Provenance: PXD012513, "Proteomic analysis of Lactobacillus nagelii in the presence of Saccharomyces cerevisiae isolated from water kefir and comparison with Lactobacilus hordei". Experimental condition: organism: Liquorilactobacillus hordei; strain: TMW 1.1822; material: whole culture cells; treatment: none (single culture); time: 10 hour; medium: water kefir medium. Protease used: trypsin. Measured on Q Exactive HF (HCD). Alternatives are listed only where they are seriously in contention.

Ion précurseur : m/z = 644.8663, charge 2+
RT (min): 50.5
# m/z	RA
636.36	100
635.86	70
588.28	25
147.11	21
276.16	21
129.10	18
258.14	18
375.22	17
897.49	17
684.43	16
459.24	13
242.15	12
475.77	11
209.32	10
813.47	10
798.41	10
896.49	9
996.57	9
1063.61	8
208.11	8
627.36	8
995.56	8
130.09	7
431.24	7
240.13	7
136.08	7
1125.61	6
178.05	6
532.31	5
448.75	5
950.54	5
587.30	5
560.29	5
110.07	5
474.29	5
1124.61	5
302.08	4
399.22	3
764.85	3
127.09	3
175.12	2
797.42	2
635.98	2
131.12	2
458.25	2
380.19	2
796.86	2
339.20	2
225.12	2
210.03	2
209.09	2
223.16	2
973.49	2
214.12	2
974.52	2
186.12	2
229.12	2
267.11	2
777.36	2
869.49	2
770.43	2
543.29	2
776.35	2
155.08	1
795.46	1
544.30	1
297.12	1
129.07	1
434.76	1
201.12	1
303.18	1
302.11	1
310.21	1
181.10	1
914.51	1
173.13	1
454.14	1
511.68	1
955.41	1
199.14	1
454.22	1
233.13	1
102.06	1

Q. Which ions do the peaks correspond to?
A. 102.06 (imm(E)); 110.07 (imm(H)); 129.10 (y1-H2O); 130.09 (y1-NH3); 147.11 (y1); 199.14 (int. VV); 201.12 (int. VE-CO); 208.11 (b2-H2O); 209.09 (b2-NH3); 229.12 (int. VE); 258.14 (y2-H2O); 267.11 (int. HE); 276.16 (y2); 310.21 (int. PLV); 339.20 (b3); 375.22 (y3); 380.19 (int. LHE); 399.22 (b7-H2O²⁺); 448.75 (b8-H2O²⁺); 458.25 (b4-H2O); 459.24 (b4-NH3); 474.29 (y4); 475.77 (y8²⁺); 532.31 (y9²⁺); 587.30 (b5-H2O); 588.28 (b5-NH3); 635.86 (precursor-H2O²⁺); 636.36 (precursor-NH3²⁺); 684.43 (y6); 795.46 (y7-H2O); 797.42 (b7-H2O); 798.41 (b7-NH3); 813.47 (y7); 896.49 (b8-H2O); 897.49 (b8-NH3); 914.51 (b8); 950.54 (y8); 995.56 (b9-H2O); 996.57 (b9-NH3); 1063.61 (y9); 1124.61 (b10-H2O); 1125.61 (b10-NH3)

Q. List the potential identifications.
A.
1. QPLHEPLVVEK: 0.99

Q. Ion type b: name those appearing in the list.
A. b3 and b8.

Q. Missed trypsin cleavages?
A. No, none.

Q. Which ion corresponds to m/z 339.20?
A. The signal at m/z 339.20 is annotated b3: the first 3 residues (QPL), charge 1+.

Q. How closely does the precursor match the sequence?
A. Since the calculated m/z is 644.8666, the error works out to -0.5 ppm.